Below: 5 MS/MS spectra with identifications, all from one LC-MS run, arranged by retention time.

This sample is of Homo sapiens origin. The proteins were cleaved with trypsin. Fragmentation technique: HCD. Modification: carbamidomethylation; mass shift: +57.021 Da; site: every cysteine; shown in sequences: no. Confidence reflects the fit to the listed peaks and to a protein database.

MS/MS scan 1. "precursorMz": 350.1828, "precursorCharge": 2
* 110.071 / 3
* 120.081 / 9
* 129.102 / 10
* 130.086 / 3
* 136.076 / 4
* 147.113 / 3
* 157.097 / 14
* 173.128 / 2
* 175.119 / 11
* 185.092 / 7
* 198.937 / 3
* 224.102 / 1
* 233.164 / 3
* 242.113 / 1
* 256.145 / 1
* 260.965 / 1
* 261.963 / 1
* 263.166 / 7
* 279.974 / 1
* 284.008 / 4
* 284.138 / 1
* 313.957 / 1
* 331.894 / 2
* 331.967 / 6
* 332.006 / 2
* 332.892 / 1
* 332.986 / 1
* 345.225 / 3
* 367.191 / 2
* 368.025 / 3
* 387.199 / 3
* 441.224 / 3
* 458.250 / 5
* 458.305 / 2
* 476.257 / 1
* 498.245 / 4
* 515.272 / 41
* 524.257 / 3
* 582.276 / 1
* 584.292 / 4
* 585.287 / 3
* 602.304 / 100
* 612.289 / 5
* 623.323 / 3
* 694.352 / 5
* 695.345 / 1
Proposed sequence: PSGPWR
Est. probability: 90%
Mods: none
Species: Homo sapiens
Observed mass: 698.351 Da
Fragment matches:
a2 157.097
y1 175.119
b2 185.092
b3-H2O 224.102
b3 242.113
int(PW-CO) 256.145
int(PW) 284.138
y3-NH3 441.224
y3 458.250
y4-NH3 498.245
y4 515.272
y5-H2O 584.292
y5 602.304

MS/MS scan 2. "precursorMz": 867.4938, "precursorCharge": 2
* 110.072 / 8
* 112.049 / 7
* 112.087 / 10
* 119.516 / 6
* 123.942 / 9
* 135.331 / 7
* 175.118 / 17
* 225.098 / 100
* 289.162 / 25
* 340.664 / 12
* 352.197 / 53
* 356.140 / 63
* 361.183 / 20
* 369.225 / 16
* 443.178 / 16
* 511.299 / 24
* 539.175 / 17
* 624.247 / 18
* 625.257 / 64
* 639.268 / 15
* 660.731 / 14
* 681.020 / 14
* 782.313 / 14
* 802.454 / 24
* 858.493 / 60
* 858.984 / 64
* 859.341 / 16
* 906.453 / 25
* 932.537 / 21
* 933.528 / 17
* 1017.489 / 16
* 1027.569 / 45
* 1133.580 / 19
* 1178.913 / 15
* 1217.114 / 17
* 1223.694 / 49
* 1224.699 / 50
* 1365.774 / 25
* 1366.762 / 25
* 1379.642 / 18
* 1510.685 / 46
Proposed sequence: VPSARPVPQPPPAAPPR
Est. probability: 90%
Mods: none
Species: Homo sapiens
Observed mass: 1732.973 Da
Fragment matches:
imm R-NH3 112.087
y1 175.118
y3-NH3 352.197
y3 369.225
b5 511.299
y8 802.454
p-H2O(2+) 858.493
p-NH3(2+) 858.984
b9 932.537
y10 1027.569
b12 1223.694
b12 13C 1224.699
b14 1365.774

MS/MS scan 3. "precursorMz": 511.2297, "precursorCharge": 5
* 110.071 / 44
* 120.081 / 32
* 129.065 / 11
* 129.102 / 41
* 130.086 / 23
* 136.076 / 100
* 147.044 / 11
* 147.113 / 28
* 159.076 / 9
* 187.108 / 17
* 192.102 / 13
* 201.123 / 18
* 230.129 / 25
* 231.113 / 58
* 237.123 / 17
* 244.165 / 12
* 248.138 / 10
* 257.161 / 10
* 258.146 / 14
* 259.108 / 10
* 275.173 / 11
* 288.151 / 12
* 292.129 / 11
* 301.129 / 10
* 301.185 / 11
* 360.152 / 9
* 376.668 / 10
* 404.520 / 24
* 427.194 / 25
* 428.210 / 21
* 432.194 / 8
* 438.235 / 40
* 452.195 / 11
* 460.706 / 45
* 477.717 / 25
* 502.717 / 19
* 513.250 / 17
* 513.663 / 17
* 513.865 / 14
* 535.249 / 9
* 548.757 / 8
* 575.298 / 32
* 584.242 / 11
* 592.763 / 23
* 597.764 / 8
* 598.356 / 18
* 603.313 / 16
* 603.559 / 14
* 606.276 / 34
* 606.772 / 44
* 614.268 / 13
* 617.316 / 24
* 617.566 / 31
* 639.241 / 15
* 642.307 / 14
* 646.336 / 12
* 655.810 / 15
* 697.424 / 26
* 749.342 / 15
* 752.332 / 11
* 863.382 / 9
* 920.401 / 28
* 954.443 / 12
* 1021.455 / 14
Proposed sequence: [Gln->pyro-Glu]-QFTTLDRDHDVYTGNCAHYQK
Est. probability: 90%
Mods: cyclisation to pyroglutamate on the N-terminus
Species: Homo sapiens
Observed mass: 2551.112 Da
Fragment matches:
imm H 110.071
imm F 120.081
y1-H2O 129.102
y1-NH3 130.086
imm Y 136.076
y1 147.113
int(TG) 159.076
a2 231.113
y2-H2O 257.161
y2-NH3 258.146
b2 259.108
y2 275.173
y4(2+) 288.151
int(YQ) 292.129
int(HY) 301.129
b3 360.152
y3 438.235
y7-NH3(2+) 452.195
y7(2+) 460.706
y4 575.298
b10-H2O(2+) 597.764
b10(2+) 606.772
y5 646.336
y7 920.401

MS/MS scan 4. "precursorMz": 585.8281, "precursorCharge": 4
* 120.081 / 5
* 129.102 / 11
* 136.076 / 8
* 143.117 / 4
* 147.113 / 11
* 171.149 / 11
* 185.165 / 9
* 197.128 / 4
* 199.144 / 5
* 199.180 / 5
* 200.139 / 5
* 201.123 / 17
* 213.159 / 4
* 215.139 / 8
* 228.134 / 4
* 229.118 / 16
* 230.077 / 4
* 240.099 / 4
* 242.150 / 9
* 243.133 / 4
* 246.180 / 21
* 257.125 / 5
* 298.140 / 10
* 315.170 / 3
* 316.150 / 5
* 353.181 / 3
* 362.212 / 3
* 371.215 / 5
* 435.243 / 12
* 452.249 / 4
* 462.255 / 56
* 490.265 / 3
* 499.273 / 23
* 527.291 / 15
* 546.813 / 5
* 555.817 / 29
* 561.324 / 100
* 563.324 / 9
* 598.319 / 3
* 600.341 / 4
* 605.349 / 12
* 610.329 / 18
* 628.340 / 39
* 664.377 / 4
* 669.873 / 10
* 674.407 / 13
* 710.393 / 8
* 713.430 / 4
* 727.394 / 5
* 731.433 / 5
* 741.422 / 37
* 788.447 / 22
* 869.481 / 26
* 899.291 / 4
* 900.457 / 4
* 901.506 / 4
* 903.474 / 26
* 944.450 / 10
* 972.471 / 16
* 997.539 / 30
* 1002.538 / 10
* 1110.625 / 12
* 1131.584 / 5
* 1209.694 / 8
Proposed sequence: RQIETLQQLVEVDGGIVSEVK
Est. probability: 99%
Mods: none
Species: Homo sapiens
Observed mass: 2339.283 Da
Fragment matches:
y1-H2O 129.102
y1 147.113
int(LV-CO) 185.165
int(TL-H2O) 197.128
int(VE-CO) 201.123
int(LV) 213.159
int(TL) 215.139
int(GGI) 228.134
int(VE) 229.118
int(DGG) 230.077
int(QI) 242.150
int(IE) 243.133
y2 246.180
int(QQ) 257.125
int(VSE-H2O) 298.140
int(VSE) 316.150
b6-H2O(2+) 362.212
b6(2+) 371.215
b7(2+) 435.243
y4 462.255
b8-H2O(2+) 490.265
b8(2+) 499.273
b4 527.291
b9-H2O(2+) 546.813
b9(2+) 555.817
y5 561.324
a5 600.341
b10(2+) 605.349
b5-H2O 610.329
b5 628.340
b11(2+) 669.873
y6 674.407
b12-H2O(2+) 710.393
a6 713.430
y14-H2O(2+) 727.394
y7 731.433
b6 741.422
y8 788.447
b7 869.481
y9 903.474
b8 997.539
y10 1002.538
b9 1110.625
y11 1131.584
b10 1209.694

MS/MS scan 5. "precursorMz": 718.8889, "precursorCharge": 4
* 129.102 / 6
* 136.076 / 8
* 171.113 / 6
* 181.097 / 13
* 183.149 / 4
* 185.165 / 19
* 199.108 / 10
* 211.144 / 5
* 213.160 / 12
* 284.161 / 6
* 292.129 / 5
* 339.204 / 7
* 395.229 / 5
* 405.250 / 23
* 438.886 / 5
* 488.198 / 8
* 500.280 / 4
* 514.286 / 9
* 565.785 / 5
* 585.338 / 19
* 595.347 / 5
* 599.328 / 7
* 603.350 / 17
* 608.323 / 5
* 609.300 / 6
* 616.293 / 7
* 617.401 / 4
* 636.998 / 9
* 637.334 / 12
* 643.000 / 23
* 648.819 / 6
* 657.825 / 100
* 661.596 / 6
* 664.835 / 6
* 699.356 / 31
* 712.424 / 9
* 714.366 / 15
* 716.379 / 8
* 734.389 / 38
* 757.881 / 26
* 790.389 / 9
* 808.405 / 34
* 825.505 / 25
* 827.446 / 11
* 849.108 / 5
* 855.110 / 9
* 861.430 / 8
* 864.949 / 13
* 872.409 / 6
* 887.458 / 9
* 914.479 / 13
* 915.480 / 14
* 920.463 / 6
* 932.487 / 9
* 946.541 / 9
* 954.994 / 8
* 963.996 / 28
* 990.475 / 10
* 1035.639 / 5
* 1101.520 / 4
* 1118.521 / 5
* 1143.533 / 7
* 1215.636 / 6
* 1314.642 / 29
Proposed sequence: VLPPPLPTMPTLTSLPSSTDKPSGPWR
Est. probability: 99%
Mods: none
Species: Homo sapiens
Observed mass: 2871.526 Da
Fragment matches:
int(PT-CO) 171.113
int(PT-H2O) 181.097
int(LP-CO) 183.149
a2 185.165
int(PT) 199.108
int(LP) 211.144
b2 213.160
int(LPPP) 405.250
y12(3+) 438.886
int(PSSTD) 488.198
y10(2+) 565.785
int(PPPLPT) 603.350
y11(2+) 609.300
int(PSSTDK) 616.293
b6 617.401
int(PPLPTM) 637.334
y18(3+) 643.000
y12-H2O(2+) 648.819
y12(2+) 657.825
y6 699.356
y13(2+) 714.366
y14(2+) 757.881
y15(2+) 808.405
y7 827.446
y24(3+) 855.110
y16(2+) 864.949
y25(3+) 887.458
y17(2+) 915.480
b9 946.541
y18-H2O(2+) 954.994
y18(2+) 963.996
y12 1314.642